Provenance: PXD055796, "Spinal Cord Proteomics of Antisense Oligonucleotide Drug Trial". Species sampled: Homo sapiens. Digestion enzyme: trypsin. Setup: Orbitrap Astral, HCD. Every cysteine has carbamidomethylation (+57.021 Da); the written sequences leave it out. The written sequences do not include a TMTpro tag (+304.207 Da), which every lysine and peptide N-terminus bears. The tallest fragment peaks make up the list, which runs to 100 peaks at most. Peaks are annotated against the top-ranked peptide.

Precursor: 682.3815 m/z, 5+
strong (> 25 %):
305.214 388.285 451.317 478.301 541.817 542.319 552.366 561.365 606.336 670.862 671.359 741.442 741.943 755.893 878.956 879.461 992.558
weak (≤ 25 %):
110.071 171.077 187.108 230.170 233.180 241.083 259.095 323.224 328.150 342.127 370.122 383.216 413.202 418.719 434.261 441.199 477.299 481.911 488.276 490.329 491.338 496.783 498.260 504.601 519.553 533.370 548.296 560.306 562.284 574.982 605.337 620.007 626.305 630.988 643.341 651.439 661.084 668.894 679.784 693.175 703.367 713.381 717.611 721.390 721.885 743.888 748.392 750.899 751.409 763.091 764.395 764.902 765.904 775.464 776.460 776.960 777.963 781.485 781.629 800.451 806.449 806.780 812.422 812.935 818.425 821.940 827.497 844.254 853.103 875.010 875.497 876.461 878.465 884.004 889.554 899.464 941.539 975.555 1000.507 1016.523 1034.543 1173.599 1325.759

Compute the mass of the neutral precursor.
Computed: 3406.871 Da. Method: (m/z − 1.00728) × 5.

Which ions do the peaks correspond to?
451.317 → y1+
552.366 → y2+
651.439 → y3+
992.558 → y6+
496.783 → y6++
741.442 → y8++
776.960 → y9++
884.004 → y11++
434.261 → b1+
477.299 → b3++
541.817 → b4++
606.336 → b5++
670.862 → b6++
721.390 → b7++
764.902 → b8++
878.956 → b10++
878.465 → y5-NH3+
488.276 → y6-NH3++
875.010 → y11-H2O++
875.497 → y11-NH3++
975.555 → y13-NH3++
755.893 → b8-H2O++
812.935 → b9-NH3++
342.127 → int PN[+0.9840]E
441.199 → int PN[+0.9840]EV
561.365 → int AGK
305.214 → whole tag
542.319 → b4++ isotope
671.359 → b6++ isotope
741.943 → y8++ isotope

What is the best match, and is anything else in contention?
ESKEEETSIDVAGKPN[+0.9840]EVTK (95%)

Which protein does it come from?
Monocarboxylate transporter 1 (SLC16A1, P53985), residues 460 to 479.

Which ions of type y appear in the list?
y1, y2, y3, y6, y8, y9 and y11.

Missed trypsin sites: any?
Uncut after K3; total 1.